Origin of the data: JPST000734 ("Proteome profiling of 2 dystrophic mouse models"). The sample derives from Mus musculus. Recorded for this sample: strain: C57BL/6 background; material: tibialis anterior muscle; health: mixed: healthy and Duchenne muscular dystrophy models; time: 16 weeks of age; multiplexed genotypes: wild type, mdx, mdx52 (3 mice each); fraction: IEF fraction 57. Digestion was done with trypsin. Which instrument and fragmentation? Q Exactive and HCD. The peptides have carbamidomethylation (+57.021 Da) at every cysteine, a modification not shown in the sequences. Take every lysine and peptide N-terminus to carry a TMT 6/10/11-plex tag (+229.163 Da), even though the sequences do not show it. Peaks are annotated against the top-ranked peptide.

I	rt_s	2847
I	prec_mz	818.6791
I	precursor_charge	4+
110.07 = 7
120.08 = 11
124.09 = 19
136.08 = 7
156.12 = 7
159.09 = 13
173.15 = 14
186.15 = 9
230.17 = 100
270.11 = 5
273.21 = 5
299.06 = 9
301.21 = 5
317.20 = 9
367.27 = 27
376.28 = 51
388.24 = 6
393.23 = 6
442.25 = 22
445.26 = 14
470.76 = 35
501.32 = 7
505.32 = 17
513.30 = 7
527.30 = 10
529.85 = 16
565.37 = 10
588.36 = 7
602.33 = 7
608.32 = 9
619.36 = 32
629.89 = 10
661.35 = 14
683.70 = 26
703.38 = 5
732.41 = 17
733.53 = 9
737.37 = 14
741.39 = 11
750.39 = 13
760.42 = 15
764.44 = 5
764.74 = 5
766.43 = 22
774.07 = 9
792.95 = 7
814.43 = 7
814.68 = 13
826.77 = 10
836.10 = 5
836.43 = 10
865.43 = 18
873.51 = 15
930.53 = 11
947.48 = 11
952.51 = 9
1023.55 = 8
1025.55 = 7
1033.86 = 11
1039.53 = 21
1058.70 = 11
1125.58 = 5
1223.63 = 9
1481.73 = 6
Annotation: y1 +K = 376.28 | y2 +E = 505.32 | y3 +N = 619.36 | y4 +F = 766.43 | y5 +W = 952.51 | y6 +A = 1023.55 | y8 +AE = 1223.63 | b1 +S = 317.20 | b2 +Q = 445.26 | b3 +Y = 608.32 | b4 +E = 737.37 | b5 +Q = 865.43 | b13+++ = 683.70 | b15+++ +AE = 750.39 | b16+++ +A = 774.07 | b17+++ +W = 836.10 | y3-NH3 = 602.33 | p-NH3++++ = 814.43 | immonium F = 120.08 | immonium Y = 136.08 | immonium W = 159.09 | tag ion = 230.17 | p-NH3++++ M+1 = 814.68 | b17+++ M+1 = 836.43
Candidate: SQYEQLAEQNRKDAEAWFNEK (99%)
PTMs: only the fixed ones
Monoisotopic mass: 3270.6878 Da
Share of listed intensity explained: 49%
Bond coverage: 12 of 20
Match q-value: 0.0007
Source protein: Keratin, type I cytoskeletal 10 (KRT10, P13645)
Organism: Homo sapiens